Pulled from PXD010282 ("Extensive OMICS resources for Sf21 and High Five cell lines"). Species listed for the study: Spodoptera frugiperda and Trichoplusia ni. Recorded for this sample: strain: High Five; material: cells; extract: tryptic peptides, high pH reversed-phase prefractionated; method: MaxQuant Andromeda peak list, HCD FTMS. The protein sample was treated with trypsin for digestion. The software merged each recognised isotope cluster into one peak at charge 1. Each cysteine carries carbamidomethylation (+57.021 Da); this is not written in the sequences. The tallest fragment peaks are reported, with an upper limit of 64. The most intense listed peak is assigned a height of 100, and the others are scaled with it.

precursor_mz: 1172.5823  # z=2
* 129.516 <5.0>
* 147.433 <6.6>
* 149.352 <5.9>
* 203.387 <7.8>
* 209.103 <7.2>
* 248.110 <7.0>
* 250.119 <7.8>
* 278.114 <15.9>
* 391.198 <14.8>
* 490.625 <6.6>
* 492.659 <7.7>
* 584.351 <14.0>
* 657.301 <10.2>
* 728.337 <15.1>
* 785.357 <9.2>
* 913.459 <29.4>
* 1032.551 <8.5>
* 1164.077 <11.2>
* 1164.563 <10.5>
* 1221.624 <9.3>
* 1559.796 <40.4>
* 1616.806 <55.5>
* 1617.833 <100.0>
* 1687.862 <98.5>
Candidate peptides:
1. NYLEHAGPELSTAFETPALQR	90%
Mods: none | Calculated mass: 2343.1495 Da | Matched intensity: 50% | Organism: Trichoplusia ni
Ions assigned:
209.103: internal HA
250.119: a2
278.114: b2
391.198: b3
584.351: y5
657.301: b5
728.337: b6
785.357: b7
1032.551: y9
1164.077: p-NH3++
1559.796: y14
1687.862: y16